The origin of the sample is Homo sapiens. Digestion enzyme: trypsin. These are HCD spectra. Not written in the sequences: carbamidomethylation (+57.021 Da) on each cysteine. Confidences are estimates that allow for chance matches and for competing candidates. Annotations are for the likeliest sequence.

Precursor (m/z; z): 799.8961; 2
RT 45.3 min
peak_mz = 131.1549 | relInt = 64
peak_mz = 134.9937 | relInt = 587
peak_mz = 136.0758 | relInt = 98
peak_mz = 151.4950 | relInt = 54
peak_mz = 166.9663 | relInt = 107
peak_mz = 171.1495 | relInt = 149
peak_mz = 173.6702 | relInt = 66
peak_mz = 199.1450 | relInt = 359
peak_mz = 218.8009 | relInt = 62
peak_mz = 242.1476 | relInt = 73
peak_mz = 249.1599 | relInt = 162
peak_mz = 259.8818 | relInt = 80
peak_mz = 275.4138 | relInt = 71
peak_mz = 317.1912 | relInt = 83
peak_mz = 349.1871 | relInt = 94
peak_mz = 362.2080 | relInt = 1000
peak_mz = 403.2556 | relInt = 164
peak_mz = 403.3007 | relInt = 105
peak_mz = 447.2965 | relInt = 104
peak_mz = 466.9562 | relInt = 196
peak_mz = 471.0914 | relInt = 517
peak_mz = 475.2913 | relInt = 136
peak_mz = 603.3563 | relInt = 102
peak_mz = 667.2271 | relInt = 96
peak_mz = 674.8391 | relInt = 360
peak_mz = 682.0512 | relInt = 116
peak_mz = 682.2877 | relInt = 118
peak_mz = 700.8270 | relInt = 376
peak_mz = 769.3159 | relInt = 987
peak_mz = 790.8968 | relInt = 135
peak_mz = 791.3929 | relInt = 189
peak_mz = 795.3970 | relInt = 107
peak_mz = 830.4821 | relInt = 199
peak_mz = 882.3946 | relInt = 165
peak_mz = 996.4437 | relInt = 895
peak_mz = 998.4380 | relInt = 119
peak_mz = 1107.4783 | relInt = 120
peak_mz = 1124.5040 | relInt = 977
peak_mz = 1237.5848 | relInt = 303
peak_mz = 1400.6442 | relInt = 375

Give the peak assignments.
136.0758 [imm. Y] | 171.1495 [a2] | 199.1450 [b2] | 349.1871 [y3] | 362.2080 [b3] | 447.2965 [a4] | 475.2913 [b4] | 603.3563 [b5] | 682.2877 [y6] | 700.8270 [y12^2] | 769.3159 [y7] | 790.8968 [precursor-H2O^2] | 791.3929 [precursor-NH3^2] | 830.4821 [b7] | 882.3946 [y8] | 996.4437 [y9] | 1107.4783 [y10-NH3] | 1124.5040 [y10] | 1237.5848 [y11] | 1400.6442 [y12]

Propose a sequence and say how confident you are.
* VVYIQNLSSDMSSR (99%)

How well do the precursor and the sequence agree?
The theoretical m/z is 799.8958, which gives an error of +0.4 ppm.

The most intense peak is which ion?
m/z: 362.2080 | Ion: b3 | Description: the first 3 residues (VVY), charge 1+